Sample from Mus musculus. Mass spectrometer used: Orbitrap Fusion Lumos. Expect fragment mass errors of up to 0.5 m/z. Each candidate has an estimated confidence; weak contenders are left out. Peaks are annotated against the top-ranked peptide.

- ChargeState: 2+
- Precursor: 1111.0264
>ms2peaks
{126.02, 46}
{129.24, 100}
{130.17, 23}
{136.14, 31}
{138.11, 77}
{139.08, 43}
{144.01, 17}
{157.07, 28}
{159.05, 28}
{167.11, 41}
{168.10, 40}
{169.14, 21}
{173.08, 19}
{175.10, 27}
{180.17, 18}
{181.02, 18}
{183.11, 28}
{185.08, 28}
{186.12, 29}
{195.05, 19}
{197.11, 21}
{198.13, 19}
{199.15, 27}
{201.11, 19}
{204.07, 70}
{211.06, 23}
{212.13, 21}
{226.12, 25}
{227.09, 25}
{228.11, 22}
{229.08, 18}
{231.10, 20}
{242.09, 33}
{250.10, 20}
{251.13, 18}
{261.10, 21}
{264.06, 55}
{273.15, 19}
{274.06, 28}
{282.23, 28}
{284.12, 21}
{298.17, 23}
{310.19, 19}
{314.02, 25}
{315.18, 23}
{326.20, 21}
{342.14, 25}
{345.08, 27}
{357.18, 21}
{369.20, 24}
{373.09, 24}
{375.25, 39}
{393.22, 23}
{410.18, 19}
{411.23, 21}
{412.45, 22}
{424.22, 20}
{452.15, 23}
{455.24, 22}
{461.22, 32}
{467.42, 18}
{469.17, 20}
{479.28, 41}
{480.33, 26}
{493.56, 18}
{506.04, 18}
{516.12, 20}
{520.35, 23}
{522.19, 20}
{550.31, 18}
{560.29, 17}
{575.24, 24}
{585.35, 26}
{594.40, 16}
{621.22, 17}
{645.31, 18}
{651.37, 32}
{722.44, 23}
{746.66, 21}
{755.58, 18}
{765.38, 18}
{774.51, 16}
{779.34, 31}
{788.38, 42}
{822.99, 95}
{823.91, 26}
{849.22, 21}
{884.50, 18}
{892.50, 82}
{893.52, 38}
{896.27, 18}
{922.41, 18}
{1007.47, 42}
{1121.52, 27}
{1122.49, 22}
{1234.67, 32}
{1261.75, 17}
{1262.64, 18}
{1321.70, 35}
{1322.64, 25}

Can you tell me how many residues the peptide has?
20 amino acid residues.

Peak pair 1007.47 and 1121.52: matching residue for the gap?
A gap of 114.05 fits asparagine (N), residue mass 114.04.

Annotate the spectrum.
{"y1 +R": 175.10, "y3 +SL": 375.25, "y5 +FE": 651.37, "y6 +A": 722.44, "y7 +G": 779.34, "y8 +L": 892.50, "y9 +D": 1007.47, "y10 +N": 1121.52, "y11 +L": 1234.67, "y12 +S": 1321.70, "y14(2+) +PE": 774.51, "y15(2+) +P": 822.99, "b3 +(-17.03)-QGL": 282.23, "b4 +K": 410.18, "y1-18": 157.07, "b3-18": 264.06, "b4-17": 393.22, "b5-98": 479.28, "b5-17": 560.29, "y8 M+1": 893.52, "y10 M+1": 1122.49, "y12 M+1": 1322.64}

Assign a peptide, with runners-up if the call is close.
(-17.03)-QGLKS(+79.97)PPESLNDLGAFESLR (99%)

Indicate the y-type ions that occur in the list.
y1, y3, y5, y6, y7, y8, y9, y10, y11, y12, y14 and y15.